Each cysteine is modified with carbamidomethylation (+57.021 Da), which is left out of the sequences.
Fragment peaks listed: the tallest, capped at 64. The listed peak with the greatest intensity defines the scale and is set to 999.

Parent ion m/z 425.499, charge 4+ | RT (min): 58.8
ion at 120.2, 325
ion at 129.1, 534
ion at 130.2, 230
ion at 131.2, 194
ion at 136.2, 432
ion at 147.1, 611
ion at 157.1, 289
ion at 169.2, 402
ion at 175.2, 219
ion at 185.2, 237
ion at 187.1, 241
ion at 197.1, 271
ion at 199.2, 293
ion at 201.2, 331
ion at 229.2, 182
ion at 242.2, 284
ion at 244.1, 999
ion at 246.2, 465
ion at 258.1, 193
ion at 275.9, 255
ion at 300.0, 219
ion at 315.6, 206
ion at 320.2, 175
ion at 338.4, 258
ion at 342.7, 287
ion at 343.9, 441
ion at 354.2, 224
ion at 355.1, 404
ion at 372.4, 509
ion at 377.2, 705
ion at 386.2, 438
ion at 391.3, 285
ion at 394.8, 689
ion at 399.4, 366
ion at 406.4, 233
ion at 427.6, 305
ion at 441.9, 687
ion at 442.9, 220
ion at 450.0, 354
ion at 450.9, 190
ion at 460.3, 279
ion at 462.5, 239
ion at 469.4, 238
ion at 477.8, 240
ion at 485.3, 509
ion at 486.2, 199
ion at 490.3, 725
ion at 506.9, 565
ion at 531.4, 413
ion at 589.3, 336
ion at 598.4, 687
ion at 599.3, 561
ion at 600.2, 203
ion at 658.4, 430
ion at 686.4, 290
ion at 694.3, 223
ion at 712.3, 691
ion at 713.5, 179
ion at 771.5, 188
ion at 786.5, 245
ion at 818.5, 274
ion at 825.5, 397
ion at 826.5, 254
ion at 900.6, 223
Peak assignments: y1-H2O+ = 129.1 | y1+ = 147.1 | y2+ = 244.1 | y3-H2O+ = 354.2 | y3+ = 372.4 | b6++ = 386.2 | y4+ = 485.3 | y4+ isotope = 486.2 | y5+ = 598.4 | b5+ = 658.4 | b6+ = 771.5
First choice: KRMEILQMALLQPK
Assignment confidence: 0.99
Other contenders: none in contention
Mods: none
Elemental formula: C75H135N21O19S2
Calculated monoisotopic mass: 1697.9685 Da
Intensity explained: 23%
Bond coverage: 7 of 13
Protein: Fe-S cluster assembly ATPase SufC (sufC, A0A1S1P444)
Protein positions: 152-165
Measured neutral mass: 1697.967 Da
Order not shown by the fragments: K1-I5, Q7-A9

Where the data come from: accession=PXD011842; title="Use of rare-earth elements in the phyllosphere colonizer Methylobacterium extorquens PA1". Biological source: Methylorubrum extorquens PA1. Conditions of this sample: strain: PA1; material: bacterial cells. The protein sample was treated with trypsin for digestion. The instrument in this experiment was Orbitrap Fusion; ions were fragmented by HCD. Fragment masses are of low resolution, good to about 0.5 m/z.